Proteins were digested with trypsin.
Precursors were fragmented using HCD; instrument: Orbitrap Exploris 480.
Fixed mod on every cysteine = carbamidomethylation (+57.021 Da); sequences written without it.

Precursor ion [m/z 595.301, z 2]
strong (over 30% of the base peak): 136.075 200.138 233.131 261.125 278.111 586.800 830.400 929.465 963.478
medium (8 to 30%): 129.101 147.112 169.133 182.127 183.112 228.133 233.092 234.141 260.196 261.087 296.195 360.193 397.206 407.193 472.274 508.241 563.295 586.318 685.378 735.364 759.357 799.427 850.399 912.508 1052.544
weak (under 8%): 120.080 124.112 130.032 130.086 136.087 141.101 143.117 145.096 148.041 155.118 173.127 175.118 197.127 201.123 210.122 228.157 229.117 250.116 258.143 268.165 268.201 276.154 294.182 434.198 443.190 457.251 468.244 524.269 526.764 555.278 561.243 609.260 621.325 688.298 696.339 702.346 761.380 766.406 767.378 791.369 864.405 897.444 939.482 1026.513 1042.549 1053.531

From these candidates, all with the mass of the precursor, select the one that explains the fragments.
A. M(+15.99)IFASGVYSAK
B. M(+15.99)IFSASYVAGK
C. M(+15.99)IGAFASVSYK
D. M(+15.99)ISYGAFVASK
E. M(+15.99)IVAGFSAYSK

E, that is, M(+15.99)IVAGFSAYSK.

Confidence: confident, 99%
Annotation: 233.13 a2 | 929.47 y9 | 830.40 y8 | 136.08 immonium Y | 261.13 b2 | 360.19 b3 | 759.36 y7 | 129.10 y1-H2O | 147.11 y1 | 228.13 int VAG | 234.14 y2 | 563.30 prec-CH4SO 2+ | 407.19 y8-NH3 2+ | 397.21 y3 | 296.20 b3-CH4SO | 555.28 y5 | 130.09 y1-NH3 | 120.08 immonium F | 702.35 y6 | 197.13 b2-CH4SO | 1042.55 y10 | 468.24 y4